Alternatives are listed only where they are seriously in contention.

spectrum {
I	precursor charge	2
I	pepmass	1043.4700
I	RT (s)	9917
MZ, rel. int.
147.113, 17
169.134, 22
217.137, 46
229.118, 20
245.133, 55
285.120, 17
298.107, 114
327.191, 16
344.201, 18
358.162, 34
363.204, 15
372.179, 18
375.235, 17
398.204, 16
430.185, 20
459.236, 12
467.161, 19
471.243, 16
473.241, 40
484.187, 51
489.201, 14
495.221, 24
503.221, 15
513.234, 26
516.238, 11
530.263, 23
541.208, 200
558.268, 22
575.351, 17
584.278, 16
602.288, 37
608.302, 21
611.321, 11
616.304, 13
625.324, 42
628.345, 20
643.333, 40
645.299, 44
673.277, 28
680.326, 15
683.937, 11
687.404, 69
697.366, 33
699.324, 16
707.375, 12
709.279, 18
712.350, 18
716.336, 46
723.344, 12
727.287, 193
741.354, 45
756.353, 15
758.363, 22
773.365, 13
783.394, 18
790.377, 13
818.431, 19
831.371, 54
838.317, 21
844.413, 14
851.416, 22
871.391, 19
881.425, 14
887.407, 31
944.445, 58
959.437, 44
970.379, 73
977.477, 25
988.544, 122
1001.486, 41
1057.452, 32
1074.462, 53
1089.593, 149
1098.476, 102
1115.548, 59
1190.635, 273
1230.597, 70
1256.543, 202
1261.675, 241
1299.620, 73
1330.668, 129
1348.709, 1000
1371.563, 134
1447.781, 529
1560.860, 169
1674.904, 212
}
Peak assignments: y1 at 147.113, y2 at 298.107, y3 at 484.187, y4 at 541.208, y5 at 727.287, y7 at 970.379, y8 at 1098.476, y10 at 1256.543, y11 at 1371.563, b2 at 245.133, b3 at 344.201, b4 at 473.241, b5 at 602.288, b8 at 887.407, b11 at 1230.597, b12^2+ at 680.326, b13^2+ at 773.365, y3-NH3 at 467.161, y6-H2O at 838.317, b5-H2O at 584.278, b6-H2O at 697.366, a2 at 217.137, int VEE at 358.162, int EEL at 372.179, int WGW at 430.185, int VEEL at 471.243, int MVEE at 489.201, int KNEW at 558.268
What it could be:
#1 LMVEELDGTKNEWGWC(triox)K - 0.90
Modified residues: trioxidation on C16; Precursor error: +3.4 ppm; Explained intensity: 28%; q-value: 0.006; Organism: Toxoplasma gondii; Measured neutral mass: 2084.925 Da; Stretches of unproven order: L1-M2

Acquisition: Species in the dataset: Homo sapiens and Toxoplasma gondii RH. Conditions of this sample: strain: RH AP2XII-1 mAID / AP2XI-2 mAID; material: infected human foreskin fibroblast cells; genotype: AP2XII-1 and AP2XI-2 conditional double knockdown (auxin-inducible degron); treatment: indole-3-acetic acid (AP2 depletion); time: 48 h; medium: DMEM with 10% fetal bovine serum. Digestion protease: trypsin. The instrument was Q Exactive HF.